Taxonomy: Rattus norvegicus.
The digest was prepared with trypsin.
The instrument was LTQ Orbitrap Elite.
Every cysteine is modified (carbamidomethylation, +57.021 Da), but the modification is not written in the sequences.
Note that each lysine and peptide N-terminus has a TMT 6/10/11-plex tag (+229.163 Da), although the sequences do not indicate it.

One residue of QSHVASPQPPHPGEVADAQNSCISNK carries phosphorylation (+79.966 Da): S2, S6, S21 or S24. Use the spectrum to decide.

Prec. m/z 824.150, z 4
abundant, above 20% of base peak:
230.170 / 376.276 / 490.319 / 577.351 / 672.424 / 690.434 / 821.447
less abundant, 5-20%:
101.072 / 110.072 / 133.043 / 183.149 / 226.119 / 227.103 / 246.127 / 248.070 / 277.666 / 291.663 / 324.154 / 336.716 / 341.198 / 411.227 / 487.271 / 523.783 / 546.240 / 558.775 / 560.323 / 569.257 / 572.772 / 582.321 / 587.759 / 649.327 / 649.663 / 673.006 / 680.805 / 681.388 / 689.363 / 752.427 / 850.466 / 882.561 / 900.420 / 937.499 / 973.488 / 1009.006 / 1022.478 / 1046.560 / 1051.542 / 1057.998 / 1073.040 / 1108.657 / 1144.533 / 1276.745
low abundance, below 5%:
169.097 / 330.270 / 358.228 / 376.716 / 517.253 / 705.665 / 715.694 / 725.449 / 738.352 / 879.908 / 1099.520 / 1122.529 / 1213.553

Evidence: b3 2+ at 291.663, b3 at 582.321 and b4 at 681.388. Fits S6. Does not fit S2. With the modification on S6 there is a fit to b8 2+ at 572.772, y6 at 937.499 and b17 2+ at 1022.478; with it on S21 there is not. Agreement with y3 at 577.351, y4 at 690.434 and y5 at 850.466 is found for S6 but not for S24. The site is S6, that is, QSHVAS[Phospho]PQPPHPGEVADAQNSCISNK.

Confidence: confident, 99%
Fragment annotation: y3 at 577.351; y4-H2O at 672.424; y4 at 690.434; whole tag at 230.170; y2 at 490.319; y1 at 376.276; b6-H3PO4 at 821.447; y5 at 850.466; b6-H3PO4 2+ at 411.227; b3 at 582.321; b17-H3PO4 2+ at 973.488; b4 at 681.388; b8 2+ at 572.772; b8-H3PO4 at 1046.560; imm H at 110.072; imm C(cam) at 133.043; y6 at 937.499; b3 2+ at 291.663; imm Q at 101.072; b8-H3PO4 2+ at 523.783; b18-H3PO4 2+ at 1009.006; y4-H2O 2+ at 336.716; b17 2+ at 1022.478; b8 at 1144.533; b5 at 752.427; y3-NH3 at 560.323; b19-H3PO4 2+ at 1073.040; int SC at 248.070; b4 2+ at 341.198; b18 2+ at 1057.998; y7 at 1051.542; b11-H3PO4 2+ at 689.363; int PGEVAD at 569.257; int PQ at 226.119; b21-H2O 2+ at 1213.553; b14 2+ at 879.908; b5 2+ at 376.716; b11 2+ at 738.352; b18 3+ at 705.665; b1 at 358.228